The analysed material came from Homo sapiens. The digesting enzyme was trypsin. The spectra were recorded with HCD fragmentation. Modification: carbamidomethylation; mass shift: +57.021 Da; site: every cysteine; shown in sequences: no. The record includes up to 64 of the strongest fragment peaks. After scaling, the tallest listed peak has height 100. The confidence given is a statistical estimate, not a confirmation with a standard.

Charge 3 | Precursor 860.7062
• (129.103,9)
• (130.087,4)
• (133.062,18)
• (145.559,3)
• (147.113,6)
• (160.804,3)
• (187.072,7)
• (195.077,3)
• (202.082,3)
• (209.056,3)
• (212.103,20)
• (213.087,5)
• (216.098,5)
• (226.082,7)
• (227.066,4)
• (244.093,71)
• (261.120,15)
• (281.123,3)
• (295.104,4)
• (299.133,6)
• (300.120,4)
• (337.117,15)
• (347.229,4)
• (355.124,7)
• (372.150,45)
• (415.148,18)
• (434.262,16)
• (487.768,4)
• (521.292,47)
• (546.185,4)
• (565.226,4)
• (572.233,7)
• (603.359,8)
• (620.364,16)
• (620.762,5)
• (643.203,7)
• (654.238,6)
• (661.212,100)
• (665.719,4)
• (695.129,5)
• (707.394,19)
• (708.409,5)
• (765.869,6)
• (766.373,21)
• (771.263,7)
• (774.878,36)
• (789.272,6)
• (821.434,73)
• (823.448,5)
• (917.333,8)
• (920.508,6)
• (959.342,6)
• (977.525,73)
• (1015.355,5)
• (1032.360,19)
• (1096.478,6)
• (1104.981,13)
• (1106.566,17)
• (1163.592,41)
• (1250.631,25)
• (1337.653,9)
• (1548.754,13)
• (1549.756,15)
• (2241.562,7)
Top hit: DQQPDSDMDPNSSGEGVNSVSSSIK
Certainty: 99%
Theoretical neutral mass: 2579.0929 Da; Share of listed intensity explained: 85%; Bonds covered: 17 of 24; Organism: Homo sapiens
Peaks accounted for: {"y1-18": 129.103, "y1-17": 130.087, "y1": 147.113, "int GE": 187.072, "int NS": 202.082, "int PN": 212.103, "int PD": 213.087, "a2": 216.098, "b2-18": 226.082, "b2-17": 227.066, "b2": 244.093, "int PNS-18": 281.123, "int PNS": 299.133, "int PDS": 300.120, "y3": 347.229, "b3-17": 355.124, "b3": 372.150, "int PDSD": 415.148, "y4": 434.262, "y5": 521.292, "int PDSDM": 546.185, "int PNSSGE": 572.233, "y6": 620.364, "b6-17": 654.238, "int PDSDMD": 661.212, "y7": 707.394, "y16-18^2": 765.869, "y16-17^2": 766.373, "y16^2": 774.878, "y8": 821.434, "b8": 917.333, "y9": 920.508, "y10": 977.525, "b9": 1032.360, "y22-17^2": 1096.478, "y22^2": 1104.981, "y11": 1106.566, "y12": 1163.592, "y13": 1250.631, "y14": 1337.653, "y16": 1548.754, "y16+i": 1549.756}